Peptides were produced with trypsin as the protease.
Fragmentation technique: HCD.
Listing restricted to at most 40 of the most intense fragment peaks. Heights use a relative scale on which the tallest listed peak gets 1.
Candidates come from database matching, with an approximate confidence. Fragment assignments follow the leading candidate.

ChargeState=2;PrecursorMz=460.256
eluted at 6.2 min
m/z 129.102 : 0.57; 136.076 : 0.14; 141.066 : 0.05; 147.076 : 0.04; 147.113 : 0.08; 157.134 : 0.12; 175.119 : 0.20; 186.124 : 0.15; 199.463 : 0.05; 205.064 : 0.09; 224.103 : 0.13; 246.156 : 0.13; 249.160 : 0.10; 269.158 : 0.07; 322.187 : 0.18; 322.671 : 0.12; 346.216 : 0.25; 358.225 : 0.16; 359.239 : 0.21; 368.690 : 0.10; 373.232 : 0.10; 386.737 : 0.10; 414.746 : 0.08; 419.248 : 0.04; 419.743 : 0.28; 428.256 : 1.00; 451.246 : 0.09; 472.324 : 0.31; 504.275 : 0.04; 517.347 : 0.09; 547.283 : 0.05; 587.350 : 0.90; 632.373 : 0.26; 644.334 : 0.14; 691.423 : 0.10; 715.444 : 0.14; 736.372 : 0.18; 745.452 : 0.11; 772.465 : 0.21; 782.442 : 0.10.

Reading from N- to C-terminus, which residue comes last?
It is arginine (R).

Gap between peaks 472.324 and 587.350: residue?
A gap of 115.026 fits aspartate (D), residue mass 115.027.

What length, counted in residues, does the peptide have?
It contains 8 residues.

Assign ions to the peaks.
141.066 [b2-CH4SO], 175.119 [y1], 205.064 [b2], 246.156 [y2], 269.158 [b3-CH4SO], 358.225 [y6++], 359.239 [y3], 386.737 [y7++], 428.256 [parent-CH4SO++], 451.246 [parent-H2O++], 472.324 [y4], 587.350 [y5], 715.444 [y6], 772.465 [y7]

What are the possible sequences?
M[Oxidation]GKDLIAR
Estimated confidence: firm
Close rivals: none

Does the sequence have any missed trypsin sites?
1 found, after K3.

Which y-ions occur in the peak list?
y1, y2, y3, y4, y5, y6 and y7.

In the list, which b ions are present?
b2.